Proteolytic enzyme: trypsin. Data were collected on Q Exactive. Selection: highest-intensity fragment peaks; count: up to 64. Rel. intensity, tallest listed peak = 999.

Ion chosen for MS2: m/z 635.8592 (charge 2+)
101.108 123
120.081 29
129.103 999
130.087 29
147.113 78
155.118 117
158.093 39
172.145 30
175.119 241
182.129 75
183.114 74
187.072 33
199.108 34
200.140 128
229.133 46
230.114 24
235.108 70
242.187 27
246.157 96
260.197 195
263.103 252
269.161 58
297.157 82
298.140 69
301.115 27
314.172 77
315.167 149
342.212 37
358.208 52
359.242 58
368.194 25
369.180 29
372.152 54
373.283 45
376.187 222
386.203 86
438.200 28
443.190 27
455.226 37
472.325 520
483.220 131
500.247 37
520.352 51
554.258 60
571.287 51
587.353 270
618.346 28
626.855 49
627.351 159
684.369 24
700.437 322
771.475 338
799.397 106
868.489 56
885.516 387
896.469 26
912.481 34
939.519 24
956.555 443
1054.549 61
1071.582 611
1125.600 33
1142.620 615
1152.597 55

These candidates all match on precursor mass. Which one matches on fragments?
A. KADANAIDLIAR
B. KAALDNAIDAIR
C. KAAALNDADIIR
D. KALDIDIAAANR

Selected: A, KADANAIDLIAR. Per candidate, the matched b and y ions number 19 for A, 8 for B, 7 for C and 4 for D.

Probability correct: 99%
Fragment ions:
- 175.119: y1
- 246.157: y2
- 359.242: y3
- 472.325: y4
- 587.353: y5
- 700.437: y6
- 771.475: y7
- 885.516: y8
- 956.555: y9
- 1071.582: y10
- 1142.620: y11
- 200.140: b2
- 315.167: b3
- 386.203: b4
- 500.247: b5
- 571.287: b6
- 684.369: b7
- 799.397: b8
- 912.481: b9
- 158.093: y1-NH3
- 229.133: y2-NH3
- 342.212: y3-NH3
- 868.489: y8-NH3
- 1054.549: y10-NH3
- 1125.600: y11-NH3
- 182.129: b2-H2O
- 183.114: b2-NH3
- 297.157: b3-H2O
- 298.140: b3-NH3
- 368.194: b4-H2O
- 369.180: b4-NH3
- 483.220: b5-NH3
- 554.258: b6-NH3
- 101.108: a1
- 172.145: a2
- 358.208: a4
- 626.855: precursor-H2O^2
- 627.351: precursor-NH3^2
- 187.072: internal AD
- 301.115: internal DAN
- 372.152: internal ADAN